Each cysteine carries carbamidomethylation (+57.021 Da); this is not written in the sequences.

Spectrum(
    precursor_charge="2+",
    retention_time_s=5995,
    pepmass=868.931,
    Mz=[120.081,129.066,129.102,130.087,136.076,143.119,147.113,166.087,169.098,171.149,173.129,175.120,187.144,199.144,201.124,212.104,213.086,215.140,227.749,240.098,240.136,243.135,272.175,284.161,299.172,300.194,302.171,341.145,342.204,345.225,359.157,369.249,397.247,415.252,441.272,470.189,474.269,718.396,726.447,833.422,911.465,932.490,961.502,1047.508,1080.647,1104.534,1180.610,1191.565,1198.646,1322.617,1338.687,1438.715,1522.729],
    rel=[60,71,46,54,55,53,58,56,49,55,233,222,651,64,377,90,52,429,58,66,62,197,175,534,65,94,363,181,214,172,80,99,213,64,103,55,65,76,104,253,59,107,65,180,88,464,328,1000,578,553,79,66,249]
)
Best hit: TLSLMSGDVDMIEAVR
How sure: 99%
Modifications: none | Chemical formula: C72H125N19O26S2 | Matched intensity: 66% | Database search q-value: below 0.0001 | Observed mass: 1735.847 Da | Order taken from the database: T1-L2, M11-I12, A14-V15
Explained peaks: 173.129 = int. LS-CO; 175.120 = y(1)+; 187.144 = a(2)+; 201.124 = int. LS; 215.140 = b(2)+; 243.135 = int. IE; 284.161 = b(3)-H2O+; 302.171 = b(3)+; 345.225 = y(3)+; 359.157 = int. SGDV; 397.247 = b(4)-H2O+; 415.252 = b(4)+; 474.269 = y(4)+; 718.396 = y(6)+; 833.422 = y(7)+; 932.490 = y(8)+; 1047.508 = y(9)+; 1104.534 = y(10)+; 1191.565 = y(11)+; 1322.617 = y(12)+; 1522.729 = y(14)+

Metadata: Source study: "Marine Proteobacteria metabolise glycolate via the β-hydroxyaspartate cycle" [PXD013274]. The sample analysed here came from Paracoccus denitrificans PD1222. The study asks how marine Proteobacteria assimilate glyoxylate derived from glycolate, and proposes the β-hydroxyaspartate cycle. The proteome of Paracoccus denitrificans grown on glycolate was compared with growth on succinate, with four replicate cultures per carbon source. Sample details: strain: PD1222; material: cells; time: mid-exponential phase; extract: SDS lysate, tryptic peptides (SP3). Protein digestion was performed with trypsin. Tandem mass spectra were obtained on Q Exactive.